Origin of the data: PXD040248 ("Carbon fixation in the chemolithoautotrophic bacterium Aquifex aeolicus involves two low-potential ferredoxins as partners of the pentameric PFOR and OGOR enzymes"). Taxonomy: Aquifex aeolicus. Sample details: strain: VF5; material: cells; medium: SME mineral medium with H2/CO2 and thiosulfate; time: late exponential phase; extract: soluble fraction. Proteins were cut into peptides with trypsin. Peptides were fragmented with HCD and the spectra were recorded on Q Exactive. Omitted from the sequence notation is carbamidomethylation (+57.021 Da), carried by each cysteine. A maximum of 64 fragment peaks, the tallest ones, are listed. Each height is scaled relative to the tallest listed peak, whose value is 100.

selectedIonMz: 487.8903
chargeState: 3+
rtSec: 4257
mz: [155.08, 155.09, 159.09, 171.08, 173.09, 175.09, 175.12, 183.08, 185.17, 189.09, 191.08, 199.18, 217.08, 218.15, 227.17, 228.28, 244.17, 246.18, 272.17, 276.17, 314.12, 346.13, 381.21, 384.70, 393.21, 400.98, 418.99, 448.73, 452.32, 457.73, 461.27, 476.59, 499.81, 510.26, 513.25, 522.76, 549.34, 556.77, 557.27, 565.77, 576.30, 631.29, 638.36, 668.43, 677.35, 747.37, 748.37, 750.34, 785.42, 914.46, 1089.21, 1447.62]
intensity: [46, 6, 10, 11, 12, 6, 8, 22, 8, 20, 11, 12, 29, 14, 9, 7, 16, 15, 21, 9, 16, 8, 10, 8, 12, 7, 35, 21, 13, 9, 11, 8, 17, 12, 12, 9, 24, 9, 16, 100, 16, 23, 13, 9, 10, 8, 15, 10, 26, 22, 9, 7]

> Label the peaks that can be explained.
218.15: y2; 381.21: y3; 510.26: y4; 638.36: y5; 785.42: y6; 393.21: y6²⁺; 914.46: y7; 457.73: y7²⁺; 565.77: y9²⁺; 631.29: y10²⁺; 384.70: y6-NH3²⁺; 448.73: y7-H2O²⁺; 513.25: y8-H2O²⁺; 556.77: y9-H2O²⁺; 557.27: y9-NH3²⁺; 183.08: b2-H2O; 314.12: b3-H2O; 173.09: a2; 189.09: internal SE-CO; 217.08: internal SE; 346.13: internal SEE

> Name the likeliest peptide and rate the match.
EAMSEEFKEYAK, secure, 99%
Further peaks fit a co-eluting peptide: KPILFSTTDGVGTK/3 at m/z 488.61, with 452.32: b4; 461.27: y5; 576.30: y6; 677.35: y7